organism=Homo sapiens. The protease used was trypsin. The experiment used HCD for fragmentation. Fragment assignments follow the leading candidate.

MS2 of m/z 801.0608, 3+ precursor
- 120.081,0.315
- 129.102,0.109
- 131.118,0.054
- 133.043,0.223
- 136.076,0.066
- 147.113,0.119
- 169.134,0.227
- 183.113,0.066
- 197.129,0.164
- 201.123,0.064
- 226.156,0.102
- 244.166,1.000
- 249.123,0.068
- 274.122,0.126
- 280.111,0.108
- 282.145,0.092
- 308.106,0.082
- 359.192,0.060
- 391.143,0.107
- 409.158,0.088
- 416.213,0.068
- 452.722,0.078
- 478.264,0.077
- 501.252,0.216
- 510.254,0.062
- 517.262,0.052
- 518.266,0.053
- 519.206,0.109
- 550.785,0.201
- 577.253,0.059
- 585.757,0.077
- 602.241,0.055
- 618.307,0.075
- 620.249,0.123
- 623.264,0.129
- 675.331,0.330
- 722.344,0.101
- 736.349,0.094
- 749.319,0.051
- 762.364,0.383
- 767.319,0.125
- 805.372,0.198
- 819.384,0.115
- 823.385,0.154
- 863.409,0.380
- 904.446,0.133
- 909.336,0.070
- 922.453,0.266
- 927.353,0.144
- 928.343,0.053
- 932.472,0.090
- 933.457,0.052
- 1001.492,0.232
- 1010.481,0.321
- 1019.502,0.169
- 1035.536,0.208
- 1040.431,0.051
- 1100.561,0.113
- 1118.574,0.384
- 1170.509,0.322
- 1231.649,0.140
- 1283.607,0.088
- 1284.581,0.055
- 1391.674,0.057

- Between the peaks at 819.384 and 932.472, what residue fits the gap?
  A difference of 113.088 is observed; it matches leucine or isoleucine (L/I), residue mass 113.084.

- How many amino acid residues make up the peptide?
  Residues: 23.

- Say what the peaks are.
  147.113 y1 +K; 244.166 y2 +P; 359.192 y3 +D; 416.213 y4 +G; 517.262 y5 +T; 618.307 y6 +T; 675.331 y7 +G; 762.364 y8 +S; 863.409 y9 +T; 1010.481 y10 +F; 1170.509 y11 +C(+57.02); 585.757 y11 2+; 1283.607 y12 +I; 197.129 b2 +PV; 478.264 b5 +PPS; 819.384 b8 +PED; 932.472 b9 +L; 1019.502 b10 +S; 1118.574 b11 +V; 1231.649 b12 +I; 1391.674 b13 +C(+57.02); 129.102 y1-H2O; 226.156 y2-H2O; 1001.492 b10-H2O; 1100.561 b11-H2O; 169.134 a2; 183.113 int. LS-H2O; 201.123 int. LS; 249.123 int. FT; 274.122 int. IC(+57.02); 280.111 int. C(+57.02)F-CO; 282.145 int. PPS; 308.106 int. C(+57.02)F; 623.264 int. PPSPED; 120.081 F immonium; 133.043 C(cam) immonium

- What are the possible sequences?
    PVPPSPEDLSVIC(+57.02)FTSGTTGDPK [0.99]

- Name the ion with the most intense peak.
  Ion y2 is the peak at m/z 244.166: the last 2 residues (PK), charge 1+.